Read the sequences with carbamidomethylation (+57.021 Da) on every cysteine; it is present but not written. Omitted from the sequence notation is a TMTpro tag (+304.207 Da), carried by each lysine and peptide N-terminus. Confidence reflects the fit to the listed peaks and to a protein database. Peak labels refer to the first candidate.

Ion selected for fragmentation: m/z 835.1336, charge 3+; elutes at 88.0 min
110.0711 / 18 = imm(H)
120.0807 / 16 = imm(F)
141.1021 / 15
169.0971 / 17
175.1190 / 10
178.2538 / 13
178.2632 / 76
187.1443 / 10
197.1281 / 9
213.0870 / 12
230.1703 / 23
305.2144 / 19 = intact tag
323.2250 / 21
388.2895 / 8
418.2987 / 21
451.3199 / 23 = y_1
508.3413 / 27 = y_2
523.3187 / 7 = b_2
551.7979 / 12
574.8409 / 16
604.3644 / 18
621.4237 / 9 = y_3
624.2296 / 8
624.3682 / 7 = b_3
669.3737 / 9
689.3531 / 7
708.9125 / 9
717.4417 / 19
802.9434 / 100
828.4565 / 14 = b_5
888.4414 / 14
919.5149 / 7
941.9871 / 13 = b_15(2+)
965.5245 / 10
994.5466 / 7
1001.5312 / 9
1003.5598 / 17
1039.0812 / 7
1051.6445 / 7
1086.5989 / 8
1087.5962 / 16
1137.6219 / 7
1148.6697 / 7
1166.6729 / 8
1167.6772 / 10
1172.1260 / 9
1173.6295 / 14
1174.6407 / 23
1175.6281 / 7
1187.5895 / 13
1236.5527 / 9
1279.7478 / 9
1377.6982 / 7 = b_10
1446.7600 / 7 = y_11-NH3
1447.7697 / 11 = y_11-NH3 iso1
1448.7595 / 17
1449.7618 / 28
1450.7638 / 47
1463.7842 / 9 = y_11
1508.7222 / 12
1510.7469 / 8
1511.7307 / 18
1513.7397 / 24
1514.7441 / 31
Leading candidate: AFTGFIVEADTPGIHIGK with a sodium ion in place of a proton (+21.982 Da) (unlocalised) - 0.40
Precursor neutral mass: 2502.379 Da

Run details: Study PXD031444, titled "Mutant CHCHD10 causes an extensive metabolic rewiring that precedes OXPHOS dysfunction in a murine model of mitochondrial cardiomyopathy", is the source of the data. Species: Mus musculus. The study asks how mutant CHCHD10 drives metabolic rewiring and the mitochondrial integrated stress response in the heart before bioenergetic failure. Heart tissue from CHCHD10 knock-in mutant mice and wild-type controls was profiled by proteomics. Sample conditions: material: heart. Protease used: trypsin. MS2 spectra: HCD, acquired on Orbitrap Fusion Lumos.